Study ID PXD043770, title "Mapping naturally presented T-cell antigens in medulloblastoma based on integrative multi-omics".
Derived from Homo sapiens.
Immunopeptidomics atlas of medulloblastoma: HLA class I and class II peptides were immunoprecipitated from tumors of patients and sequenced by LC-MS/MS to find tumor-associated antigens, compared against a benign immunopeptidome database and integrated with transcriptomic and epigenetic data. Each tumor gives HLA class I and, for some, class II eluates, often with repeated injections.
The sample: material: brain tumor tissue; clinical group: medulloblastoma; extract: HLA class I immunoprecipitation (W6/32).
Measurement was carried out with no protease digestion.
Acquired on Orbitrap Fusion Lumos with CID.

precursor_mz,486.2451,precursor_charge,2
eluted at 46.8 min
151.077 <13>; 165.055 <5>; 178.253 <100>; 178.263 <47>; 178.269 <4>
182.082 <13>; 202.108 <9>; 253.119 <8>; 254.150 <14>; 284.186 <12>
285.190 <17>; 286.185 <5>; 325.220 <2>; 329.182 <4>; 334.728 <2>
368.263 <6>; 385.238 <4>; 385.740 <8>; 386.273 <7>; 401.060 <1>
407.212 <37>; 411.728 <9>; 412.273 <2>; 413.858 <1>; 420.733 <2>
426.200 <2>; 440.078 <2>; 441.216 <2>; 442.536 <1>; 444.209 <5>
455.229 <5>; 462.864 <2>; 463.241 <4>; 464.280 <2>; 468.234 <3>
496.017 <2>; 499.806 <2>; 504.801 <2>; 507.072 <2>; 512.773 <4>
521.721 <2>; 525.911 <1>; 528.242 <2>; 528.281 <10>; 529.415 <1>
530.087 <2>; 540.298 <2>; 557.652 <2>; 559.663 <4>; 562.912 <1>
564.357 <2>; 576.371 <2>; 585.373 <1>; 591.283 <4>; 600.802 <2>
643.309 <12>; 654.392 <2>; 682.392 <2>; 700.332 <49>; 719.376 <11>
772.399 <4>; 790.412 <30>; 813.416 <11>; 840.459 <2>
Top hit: GTIGDFKAY
Estimated probability: 99%
Theoretical neutral mass: 970.4760 Da
Mass error: -0.4 ppm
Bonds covered: 7 of 8
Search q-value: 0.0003
Stretches of unproven order: G1-T2
Matched peaks: 182.082 y1 | 253.119 y2 | 254.150 b3-H2O | 329.182 b4 | 407.212 y7^2 | 426.200 b5-H2O | 444.209 b5 | 528.281 y4 | 591.283 b6 | 643.309 y5 | 700.332 y6 | 719.376 b7 | 772.399 b8-H2O | 790.412 b8 | 813.416 y7